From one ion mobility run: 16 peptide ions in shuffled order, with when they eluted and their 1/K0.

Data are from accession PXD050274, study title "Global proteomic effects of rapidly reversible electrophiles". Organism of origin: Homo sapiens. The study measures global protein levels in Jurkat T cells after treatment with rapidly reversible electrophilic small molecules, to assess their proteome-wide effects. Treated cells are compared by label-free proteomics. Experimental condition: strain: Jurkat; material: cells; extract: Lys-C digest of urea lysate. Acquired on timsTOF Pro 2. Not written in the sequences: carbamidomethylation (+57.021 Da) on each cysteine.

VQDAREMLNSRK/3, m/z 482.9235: 19.2 min, 1/K0 0.765
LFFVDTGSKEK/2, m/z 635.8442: 29.9 min, 1/K0 0.989
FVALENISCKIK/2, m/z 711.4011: 31.1 min, 1/K0 1.045
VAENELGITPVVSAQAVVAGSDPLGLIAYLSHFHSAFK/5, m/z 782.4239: 55.3 min, 1/K0 1.022
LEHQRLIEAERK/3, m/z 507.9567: 16.0 min, 1/K0 0.790
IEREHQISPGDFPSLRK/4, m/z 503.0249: 25.5 min, 1/K0 0.839
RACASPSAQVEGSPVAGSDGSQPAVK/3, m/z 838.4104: 22.2 min, 1/K0 1.033
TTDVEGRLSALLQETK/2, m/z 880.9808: 37.9 min, 1/K0 1.181
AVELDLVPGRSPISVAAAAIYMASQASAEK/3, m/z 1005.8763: 52.6 min, 1/K0 1.248
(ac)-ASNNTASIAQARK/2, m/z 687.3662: 19.2 min, 1/K0 0.973
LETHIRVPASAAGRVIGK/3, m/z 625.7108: 25.2 min, 1/K0 0.939
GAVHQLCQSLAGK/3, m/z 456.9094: 22.6 min, 1/K0 0.742
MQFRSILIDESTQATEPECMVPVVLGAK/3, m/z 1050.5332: 44.2 min, 1/K0 1.010
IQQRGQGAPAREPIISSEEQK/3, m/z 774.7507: 19.8 min, 1/K0 0.926
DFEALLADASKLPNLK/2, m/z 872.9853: 46.2 min, 1/K0 1.179
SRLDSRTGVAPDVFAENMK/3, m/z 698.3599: 29.1 min, 1/K0 0.902